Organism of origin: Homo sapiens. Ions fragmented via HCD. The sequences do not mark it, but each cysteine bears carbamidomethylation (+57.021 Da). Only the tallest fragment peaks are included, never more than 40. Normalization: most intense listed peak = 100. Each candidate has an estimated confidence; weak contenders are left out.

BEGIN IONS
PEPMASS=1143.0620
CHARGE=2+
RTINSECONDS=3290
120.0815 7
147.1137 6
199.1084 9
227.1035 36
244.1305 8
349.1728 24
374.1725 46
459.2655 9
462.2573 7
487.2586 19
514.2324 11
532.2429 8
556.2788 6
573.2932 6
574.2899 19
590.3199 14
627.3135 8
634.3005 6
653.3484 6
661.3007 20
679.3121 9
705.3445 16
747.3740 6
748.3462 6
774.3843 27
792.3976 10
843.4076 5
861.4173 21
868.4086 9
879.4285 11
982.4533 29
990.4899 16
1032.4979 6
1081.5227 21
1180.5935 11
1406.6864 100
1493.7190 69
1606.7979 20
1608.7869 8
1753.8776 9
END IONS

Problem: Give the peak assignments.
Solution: y1 = 147.11, y3 = 349.17, y4 = 462.26, y5 = 590.32, y6 = 705.34, y7 = 868.41, y8 = 982.45, y9 = 1081.52, y10 = 1180.59, y12 = 1406.69, y13 = 1493.72, y14 = 1606.80, y15 = 1753.88, y17^2 = 990.49, b5 = 532.24, b6 = 679.31, b7 = 792.40, b8 = 879.43, y2-18 = 244.13, y5-17 = 573.29, y18-17^2 = 1032.50, b5-18 = 514.23, b6-18 = 661.30, b7-18 = 774.38, b8-18 = 861.42, int. TP = 199.11, int. PE = 227.10, int. PEF = 374.17, int. PEFL = 487.26, int. PEFLS = 574.29, imm(F) = 120.08

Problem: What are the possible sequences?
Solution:
#1 FGTPEFLSPEVVNYDQISDK: 0.99

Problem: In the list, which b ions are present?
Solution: b5, b6, b7 and b8.

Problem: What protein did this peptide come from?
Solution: Myosin light chain kinase 2, skeletal/cardiac muscle (MYLK2, Q9H1R3), residues 443 to 462.

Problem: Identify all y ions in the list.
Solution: y1, y3, y4, y5, y6, y7, y8, y9, y10, y12, y13, y14, y15 and y17.